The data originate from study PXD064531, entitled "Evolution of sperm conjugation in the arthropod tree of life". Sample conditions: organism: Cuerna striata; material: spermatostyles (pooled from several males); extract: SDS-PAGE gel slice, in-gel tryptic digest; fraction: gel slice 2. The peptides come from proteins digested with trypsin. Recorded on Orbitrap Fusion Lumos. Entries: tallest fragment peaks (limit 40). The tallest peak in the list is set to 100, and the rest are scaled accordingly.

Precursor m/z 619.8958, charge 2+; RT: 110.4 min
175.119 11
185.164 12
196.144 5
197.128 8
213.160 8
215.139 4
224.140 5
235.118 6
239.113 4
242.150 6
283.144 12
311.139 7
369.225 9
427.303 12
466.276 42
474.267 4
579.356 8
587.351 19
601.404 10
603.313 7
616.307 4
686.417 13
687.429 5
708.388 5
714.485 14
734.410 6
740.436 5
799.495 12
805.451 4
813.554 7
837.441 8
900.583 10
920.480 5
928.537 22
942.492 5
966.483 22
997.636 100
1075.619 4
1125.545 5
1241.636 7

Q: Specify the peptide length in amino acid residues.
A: 11 residues long.

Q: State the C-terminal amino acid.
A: That is arginine (R).

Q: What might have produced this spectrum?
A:
- QLPSVISLLIR: 99%

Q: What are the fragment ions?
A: 175.12 y1, 601.40 y5, 714.49 y6, 813.55 y7, 900.58 y8, 997.64 y9, 242.15 b2, 224.14 b2-18, 708.39 b7-17
Likely also present: VLFPHTLVTLDFKEEELPPPR [z=4] - 213.16 b2, 369.23 y3, 466.28 y4, 579.36 y5, 837.44 y7, 966.48 y8